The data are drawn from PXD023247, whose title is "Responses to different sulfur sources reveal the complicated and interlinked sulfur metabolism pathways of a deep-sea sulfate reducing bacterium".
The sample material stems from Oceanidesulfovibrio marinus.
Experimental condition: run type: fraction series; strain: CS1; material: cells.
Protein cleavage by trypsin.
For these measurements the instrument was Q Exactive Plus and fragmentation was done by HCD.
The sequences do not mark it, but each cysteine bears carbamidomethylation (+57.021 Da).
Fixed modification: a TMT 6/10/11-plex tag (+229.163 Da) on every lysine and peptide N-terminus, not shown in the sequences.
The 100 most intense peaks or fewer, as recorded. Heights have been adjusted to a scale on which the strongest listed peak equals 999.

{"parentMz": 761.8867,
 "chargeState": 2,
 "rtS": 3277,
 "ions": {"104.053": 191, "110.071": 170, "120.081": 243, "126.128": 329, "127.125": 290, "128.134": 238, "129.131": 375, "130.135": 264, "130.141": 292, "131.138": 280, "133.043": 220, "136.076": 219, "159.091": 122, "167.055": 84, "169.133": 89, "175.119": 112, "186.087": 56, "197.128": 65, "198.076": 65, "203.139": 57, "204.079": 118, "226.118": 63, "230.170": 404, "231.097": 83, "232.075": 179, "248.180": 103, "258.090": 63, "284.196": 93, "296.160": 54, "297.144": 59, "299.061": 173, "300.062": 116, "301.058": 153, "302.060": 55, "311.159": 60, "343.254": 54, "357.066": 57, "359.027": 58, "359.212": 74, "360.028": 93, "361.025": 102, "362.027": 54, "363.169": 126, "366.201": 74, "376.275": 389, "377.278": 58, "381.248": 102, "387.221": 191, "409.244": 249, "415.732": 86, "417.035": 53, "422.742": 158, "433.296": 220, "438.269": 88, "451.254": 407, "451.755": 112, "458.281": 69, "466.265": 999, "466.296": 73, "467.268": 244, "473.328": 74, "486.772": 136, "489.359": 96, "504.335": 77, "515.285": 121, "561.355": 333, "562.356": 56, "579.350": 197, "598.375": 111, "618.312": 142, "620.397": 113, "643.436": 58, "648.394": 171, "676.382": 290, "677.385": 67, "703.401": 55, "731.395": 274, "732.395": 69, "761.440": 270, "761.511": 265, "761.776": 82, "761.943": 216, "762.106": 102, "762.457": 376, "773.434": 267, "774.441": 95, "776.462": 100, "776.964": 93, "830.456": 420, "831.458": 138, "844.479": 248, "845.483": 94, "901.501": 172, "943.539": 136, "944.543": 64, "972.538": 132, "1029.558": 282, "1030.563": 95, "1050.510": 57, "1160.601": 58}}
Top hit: EVCLLGAGMCAL
Conf.: high
Alternatives: none found
Elemental formula: C61[13C]4H112N15[15N]O19S3; Calculated monoisotopic mass: 1521.7556 Da; Precursor error: +2.1 ppm; Share of listed intensity explained: 31%; Protein match: Methyltransferase domain-containing protein (E8L03_06030, A0ABX6ND31); Neutral mass: 1521.759 Da; Cleavage: one end was not made by the enzyme; Order not shown by the fragments: A11-L12
Peaks accounted for: 203.139 y_2, 363.169 y_3, 359.212 b_1, 458.281 b_2, 618.312 b_3, 731.395 b_4, 844.479 b_5, 901.501 b_6, 972.538 b_7, 1029.558 b_8, 1160.601 b_9, 703.401 a_4, 944.543 a_7, 104.053 M immonium, 133.043 C(cam) immonium, 230.170 cleaved tag, 126.128 reporter, 127.125 reporter, 128.134 reporter, 129.131 reporter, 130.135 reporter, 130.141 reporter, 131.138 reporter, 732.395 b_4 13C, 845.483 b_5 13C, 1030.563 b_8 13C